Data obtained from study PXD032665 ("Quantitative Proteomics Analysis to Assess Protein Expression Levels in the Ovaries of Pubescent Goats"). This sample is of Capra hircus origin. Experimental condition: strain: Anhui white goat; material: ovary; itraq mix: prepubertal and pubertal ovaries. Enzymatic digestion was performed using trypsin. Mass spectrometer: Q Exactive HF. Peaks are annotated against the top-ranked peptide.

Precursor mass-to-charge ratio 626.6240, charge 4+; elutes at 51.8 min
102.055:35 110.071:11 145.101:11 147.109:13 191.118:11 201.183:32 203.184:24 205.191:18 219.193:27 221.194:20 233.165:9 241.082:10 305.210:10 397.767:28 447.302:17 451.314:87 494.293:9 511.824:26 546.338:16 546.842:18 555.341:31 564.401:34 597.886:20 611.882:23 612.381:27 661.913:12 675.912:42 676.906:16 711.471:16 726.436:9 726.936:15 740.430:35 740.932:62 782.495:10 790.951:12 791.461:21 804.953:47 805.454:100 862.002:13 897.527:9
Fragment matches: [(451.314, "y1 +K[iTRAQ8plex]"), (564.401, "y2 +L"), (711.471, "y3 +F"), (511.824, "b3++ +[iTRAQ8plex]-K[iTRAQ8plex]VE[Carbamidomethyl]"), (555.341, "b4++ +S"), (611.882, "b5++ +L"), (675.912, "b6++ +Q"), (740.430, "b7++ +E"), (804.953, "b8++ +E"), (546.338, "b4-H2O++"), (102.055, "immonium E"), (305.210, "cleaved tag"), (546.842, "b4-H2O++ M+1"), (612.381, "b5++ M+1"), (740.932, "b7++ M+1")]
Shortlist:
#1 [iTRAQ8plex]-K[iTRAQ8plex]VE[Carbamidomethyl]SLQEEIAFLK[iTRAQ8plex]	65%